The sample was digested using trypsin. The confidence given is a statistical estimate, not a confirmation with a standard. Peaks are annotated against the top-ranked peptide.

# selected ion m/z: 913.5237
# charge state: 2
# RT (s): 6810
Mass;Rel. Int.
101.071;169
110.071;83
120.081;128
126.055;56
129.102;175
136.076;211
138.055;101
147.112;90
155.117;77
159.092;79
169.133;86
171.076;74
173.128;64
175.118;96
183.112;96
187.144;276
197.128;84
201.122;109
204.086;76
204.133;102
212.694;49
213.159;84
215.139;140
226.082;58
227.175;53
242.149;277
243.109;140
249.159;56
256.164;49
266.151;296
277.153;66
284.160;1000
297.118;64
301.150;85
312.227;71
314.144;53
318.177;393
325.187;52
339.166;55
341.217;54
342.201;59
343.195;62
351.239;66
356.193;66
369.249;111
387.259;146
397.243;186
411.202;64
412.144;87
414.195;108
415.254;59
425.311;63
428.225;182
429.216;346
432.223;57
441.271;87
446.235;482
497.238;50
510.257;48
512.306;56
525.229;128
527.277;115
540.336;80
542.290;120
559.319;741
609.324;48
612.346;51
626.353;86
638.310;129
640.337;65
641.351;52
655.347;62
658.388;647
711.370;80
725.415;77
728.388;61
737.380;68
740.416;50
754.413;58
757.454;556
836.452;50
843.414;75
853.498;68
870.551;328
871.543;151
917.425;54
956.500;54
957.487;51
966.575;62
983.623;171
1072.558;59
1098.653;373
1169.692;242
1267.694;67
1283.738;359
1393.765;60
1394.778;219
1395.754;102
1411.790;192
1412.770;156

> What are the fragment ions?
101.071 imm. Q, 129.102 y1-H2O, 147.112 y1, 173.128 a2, 183.112 b2-H2O, 187.144 internal TI-CO, 197.128 internal TI-H2O, 201.122 b2, 204.133 y2, 213.159 internal IV, 215.139 internal TI, 227.175 internal LI, 242.149 internal IQ, 243.109 internal QN, 284.160 b3-H2O, 301.150 y3-NH3, 312.227 internal IVV, 314.144 internal QNA, 318.177 y3, 325.187 internal TIQ-H2O, 341.217 internal VIQ, 342.201 internal DLI, 343.195 internal TIQ, 356.193 internal IQN, 387.259 a4, 397.243 b4-H2O, 414.195 internal NADL, 415.254 b4, 425.311 internal LIVV, 428.225 y4-H2O, 429.216 y4-NH3, 441.271 internal DLIV, 446.235 y4, 542.290 y5-NH3, 559.319 y5, 640.337 b6-NH3, 641.351 y6-NH3, 658.388 y6, 711.370 b7-NH3, 728.388 b7, 740.416 y7-NH3, 754.413 y14-NH3^2, 757.454 y7, 843.414 b8, 853.498 y8-NH3, 870.551 y8, 956.500 b9, 983.623 y9, 1098.653 y10, 1169.692 y11, 1283.738 y12, 1393.765 y13-H2O, 1394.778 y13-NH3, 1411.790 y13

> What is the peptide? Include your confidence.
1. LSTIQNADLIVVIQNGK	99%

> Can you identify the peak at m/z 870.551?
The identity of the m/z 870.551 peak is y8: the last 8 residues (IVVIQNGK), charge 1+.

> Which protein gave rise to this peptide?
ATP-dependent translocase ABCB1 (Abcb1a, P21447), residues 1230 to 1246.

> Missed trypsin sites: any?
No missed cleavages.